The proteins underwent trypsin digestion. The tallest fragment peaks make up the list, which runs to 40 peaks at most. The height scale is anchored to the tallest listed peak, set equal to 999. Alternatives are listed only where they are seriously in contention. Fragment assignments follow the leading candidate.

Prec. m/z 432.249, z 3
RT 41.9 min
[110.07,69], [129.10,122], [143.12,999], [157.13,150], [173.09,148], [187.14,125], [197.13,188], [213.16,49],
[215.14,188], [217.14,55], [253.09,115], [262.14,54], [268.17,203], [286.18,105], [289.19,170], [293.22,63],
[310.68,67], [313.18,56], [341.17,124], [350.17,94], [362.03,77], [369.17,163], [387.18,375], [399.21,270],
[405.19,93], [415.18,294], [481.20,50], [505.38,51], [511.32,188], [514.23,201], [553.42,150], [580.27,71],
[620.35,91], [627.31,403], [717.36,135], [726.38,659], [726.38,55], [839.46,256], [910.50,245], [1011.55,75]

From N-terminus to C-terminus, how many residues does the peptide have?
Peptide length = 12 residues.

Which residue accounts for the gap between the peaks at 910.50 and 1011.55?
They sit 101.05 apart, and that matches threonine (T) (residue mass 101.05).

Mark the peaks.
143.12 [a2], 726.38 [y6], 627.31 [y5], 839.46 [y7], 910.50 [y8], 268.17 [int LTA-H2O], 514.23 [y4], 173.09 [int TA], 253.09 [int DH], 286.18 [int LTA], 1011.55 [y9], 110.07 [imm(H)], 262.14 [y2], 481.20 [int IDHD], 213.16 [int IV]

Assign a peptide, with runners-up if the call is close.
GLLTAIVIDHDK - 99%

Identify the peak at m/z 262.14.
m/z: 262.14 | Ion: y2 | Description: the last 2 residues (DK), charge 1+

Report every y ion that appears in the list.
y2, y4, y5, y6, y7, y8 and y9.

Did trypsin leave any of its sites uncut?
Count: 0.